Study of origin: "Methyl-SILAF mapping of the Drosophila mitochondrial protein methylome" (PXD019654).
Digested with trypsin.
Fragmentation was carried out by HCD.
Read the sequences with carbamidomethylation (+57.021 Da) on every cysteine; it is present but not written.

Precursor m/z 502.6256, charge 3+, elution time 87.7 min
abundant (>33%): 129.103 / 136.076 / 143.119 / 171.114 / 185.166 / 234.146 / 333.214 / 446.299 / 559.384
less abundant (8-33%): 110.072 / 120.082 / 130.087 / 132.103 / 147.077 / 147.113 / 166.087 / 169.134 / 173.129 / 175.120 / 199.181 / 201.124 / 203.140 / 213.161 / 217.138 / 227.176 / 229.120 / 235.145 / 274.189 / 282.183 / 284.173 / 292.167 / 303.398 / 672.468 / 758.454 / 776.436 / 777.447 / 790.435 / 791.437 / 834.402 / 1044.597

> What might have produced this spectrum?
AVYKEDQLLIVSK
Probability: 0.99

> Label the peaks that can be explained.
mz,ion
129.103,y1-H2O+
130.087,y1-NH3+
136.076,Imm-Y
143.119,a2+
147.113,y1+
171.114,b2+
185.166,IV-CO internal
199.181,LL-CO internal
213.161,IV internal
227.176,LL internal
234.146,y2+
292.167,YK internal
333.214,y3+
446.299,y4+
559.384,y5+
672.468,y6+
834.402,b7+
1044.597,y9+

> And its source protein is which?
Enoyl-[acyl-carrier-protein] reductase, mitochondrial (Mecr, Q9V6U9), residues 122 to 134; number of other genes with the same peptide: 1.